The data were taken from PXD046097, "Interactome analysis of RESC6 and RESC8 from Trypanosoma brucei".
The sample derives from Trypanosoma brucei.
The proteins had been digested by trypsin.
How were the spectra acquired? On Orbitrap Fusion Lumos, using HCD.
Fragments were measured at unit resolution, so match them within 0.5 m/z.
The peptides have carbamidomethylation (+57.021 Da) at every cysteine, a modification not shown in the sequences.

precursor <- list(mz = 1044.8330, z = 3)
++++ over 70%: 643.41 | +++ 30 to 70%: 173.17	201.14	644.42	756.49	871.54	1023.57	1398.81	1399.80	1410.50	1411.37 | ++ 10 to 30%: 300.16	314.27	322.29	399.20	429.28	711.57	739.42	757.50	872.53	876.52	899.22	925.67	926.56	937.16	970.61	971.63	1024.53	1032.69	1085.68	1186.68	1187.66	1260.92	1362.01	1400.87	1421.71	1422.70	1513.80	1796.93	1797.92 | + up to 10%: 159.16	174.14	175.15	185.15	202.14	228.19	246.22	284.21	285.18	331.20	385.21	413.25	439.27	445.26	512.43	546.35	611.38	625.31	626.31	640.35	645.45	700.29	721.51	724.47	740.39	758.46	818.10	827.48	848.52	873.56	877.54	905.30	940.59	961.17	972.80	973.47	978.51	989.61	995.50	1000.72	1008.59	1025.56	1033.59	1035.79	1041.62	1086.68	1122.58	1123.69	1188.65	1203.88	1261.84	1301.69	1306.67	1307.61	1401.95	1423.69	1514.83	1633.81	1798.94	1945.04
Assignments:
175.15	y1
246.22	y2
445.26	y4
546.35	y5
643.41	y6
322.29	y6^2+
756.49	y7
871.54	y8
970.61	y9
1085.68	y10
1186.68	y11
1301.69	y12
1398.81	y13
1513.80	y14
1796.93	y17
899.22	y17^2+
1203.88	y22^2+
1260.92	y24^2+
1362.01	y26^2+
1410.50	y27^2+
201.14	b2
314.27	b3
228.19	y2-18
625.31	y6-18
739.42	y7-17
1122.58	b22-18^2+
173.17	a2
644.42	y6 isotope
757.50	y7 isotope
872.53	y8 isotope
971.63	y9 isotope
1086.68	y10 isotope
1187.66	y11 isotope
1399.80	y13 isotope
1514.83	y14 isotope
1797.92	y17 isotope
Peptide: SILPSDGGPEVHFPADDPDTDVDIPTAQAR (confident)
Modified residues: none; Elemental formula: C135H206N36O50; Monoisotopic mass: 3131.4684 Da; Protein match: Uncharacterized protein (Tb10.61.0190, Q387Q6); Species: Trypanosoma brucei; Neutral mass: 3131.477 Da; Order taken from the database: S1-I2, S5-D6, P9-F13, P14-D16, A27-Q28